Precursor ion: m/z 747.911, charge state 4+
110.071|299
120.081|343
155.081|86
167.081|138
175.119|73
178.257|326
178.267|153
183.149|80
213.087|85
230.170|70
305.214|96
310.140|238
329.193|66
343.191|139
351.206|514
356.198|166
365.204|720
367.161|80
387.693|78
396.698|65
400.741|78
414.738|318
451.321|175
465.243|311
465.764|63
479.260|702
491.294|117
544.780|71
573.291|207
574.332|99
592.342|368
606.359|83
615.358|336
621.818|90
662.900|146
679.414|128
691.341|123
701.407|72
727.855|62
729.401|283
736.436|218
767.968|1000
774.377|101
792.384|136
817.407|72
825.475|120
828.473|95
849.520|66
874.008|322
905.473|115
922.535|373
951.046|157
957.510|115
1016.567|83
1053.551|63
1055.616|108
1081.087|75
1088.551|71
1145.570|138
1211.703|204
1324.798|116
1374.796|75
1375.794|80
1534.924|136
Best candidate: [TMTpro]-WTHVEMGPPDPILGVTEAFK[TMTpro]R 0.99
Formula: C125[13C]14H216N30[15N]4O36S | Calculated mass: 2987.6188 Da | Bond coverage: 14 of 20 | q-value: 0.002 | Source protein: Aspartate aminotransferase, mitochondrial (Got2, P05202) | Organism: Mus musculus | Observed mass: 2987.615 Da
Interpreted peaks:
110.071|299 <Imm-H>
120.081|343 <Imm-F>
155.081|86 <int GP>
167.081|138 <?>
175.119|73 <y1>
178.257|326 <?>
178.267|153 <?>
183.149|80 <?>
213.087|85 <int PD>
230.170|70 <?>
305.214|96 <tag ion>
310.140|238 <int PPD>
329.193|66 <?>
343.191|139 <?>
351.206|514 <?>
356.198|166 <b3-H2O^2>
365.204|720 <b3^2>
367.161|80 <int GPPD>
387.693|78 <?>
396.698|65 <?>
400.741|78 <?>
414.738|318 <b4^2>
451.321|175 <?>
465.243|311 <?>
465.764|63 <?>
479.260|702 <b5^2>
491.294|117 <b1>
544.780|71 <b6^2>
573.291|207 <b7^2>
574.332|99 <b2-H2O>
592.342|368 <b2>
606.359|83 <y8^2>
615.358|336 <y14^3>
621.818|90 <b8^2>
662.900|146 <y9^2>
679.414|128 <?>
691.341|123 <?>
701.407|72 <a3>
727.855|62 <b10^2>
729.401|283 <b3>
736.436|218 <?>
767.968|1000 <y11^2>
774.377|101 <?>
792.384|136 <?>
817.407|72 <?>
825.475|120 <y12^2>
828.473|95 <b4>
849.520|66 <?>
874.008|322 <y13^2>
905.473|115 <?>
922.535|373 <y14^2>
951.046|157 <y15^2>
957.510|115 <b5>
1016.567|83 <y16^2>
1053.551|63 <?>
1055.616|108 <y6>
1081.087|75 <y17^2>
1088.551|71 <b6>
1145.570|138 <b7>
1211.703|204 <y8>
1324.798|116 <y9>
1374.796|75 <?>
1375.794|80 <?>
1534.924|136 <y11>

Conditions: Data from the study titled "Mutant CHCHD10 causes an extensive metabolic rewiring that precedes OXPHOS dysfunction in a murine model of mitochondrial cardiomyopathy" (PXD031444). The sample was obtained from Mus musculus. Recorded for this sample: material: heart. Digestion was done with trypsin. The peptide ions were fragmented by HCD; the mass spectrometer was Orbitrap Fusion Lumos.